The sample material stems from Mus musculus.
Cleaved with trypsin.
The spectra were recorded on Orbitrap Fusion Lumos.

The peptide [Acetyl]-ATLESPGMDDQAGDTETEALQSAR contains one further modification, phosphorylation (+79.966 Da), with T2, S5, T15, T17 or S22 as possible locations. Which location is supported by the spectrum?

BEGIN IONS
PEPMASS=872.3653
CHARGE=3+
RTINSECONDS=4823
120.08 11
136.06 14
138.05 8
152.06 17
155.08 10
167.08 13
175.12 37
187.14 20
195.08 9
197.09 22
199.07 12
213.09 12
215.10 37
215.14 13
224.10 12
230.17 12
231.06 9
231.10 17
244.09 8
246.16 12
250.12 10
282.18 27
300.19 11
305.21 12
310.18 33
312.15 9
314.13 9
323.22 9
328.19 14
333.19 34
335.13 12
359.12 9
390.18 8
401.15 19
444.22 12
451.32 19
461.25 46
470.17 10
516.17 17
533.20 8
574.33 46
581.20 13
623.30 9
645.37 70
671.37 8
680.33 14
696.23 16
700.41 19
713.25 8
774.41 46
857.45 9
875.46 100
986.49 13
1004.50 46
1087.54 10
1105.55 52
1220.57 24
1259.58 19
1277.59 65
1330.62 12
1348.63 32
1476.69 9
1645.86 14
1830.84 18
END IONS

The site is S5, that is, [Acetyl]-ATLES[Phospho]PGMDDQAGDTETEALQSAR. Supporting ion data: b2 at 215.10 and b3 at 328.19. Fit: S5, not T2. y10 at 1105.55, y12 at 1277.59 and y13 at 1348.63: consistent with S5, not with T15. With the modification on S5 there is a fit to y8 at 875.46, y10 at 1105.55 and y12 at 1277.59; with it on T17 there is not.

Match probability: 99%
Annotated peaks: 155.08 -> internal PG, 175.12 -> y1, 187.14 -> internal TL-28, 197.09 -> b2-18, 213.09 -> internal TE-18, 215.10 -> b2, 215.14 -> internal TL, 231.06 -> internal DD, 231.10 -> internal TE, 244.09 -> internal DQ, 246.16 -> y2, 300.19 -> a3, 310.18 -> b3-18, 328.19 -> b3, 333.19 -> y3, 359.12 -> internal DDQ, 401.15 -> internal PGMD, 444.22 -> y4-17, 461.25 -> y4, 516.17 -> internal PGMDD, 574.33 -> y5, 623.30 -> b6-98, 645.37 -> y6, 680.33 -> b7-98, 774.41 -> y7, 857.45 -> y8-18, 875.46 -> y8, 986.49 -> y9-18, 1004.50 -> y9, 1087.54 -> y10-18, 1105.55 -> y10, 1220.57 -> y11, 1259.58 -> y12-18, 1277.59 -> y12, 1330.62 -> y13-18, 1348.63 -> y13, 1476.69 -> y14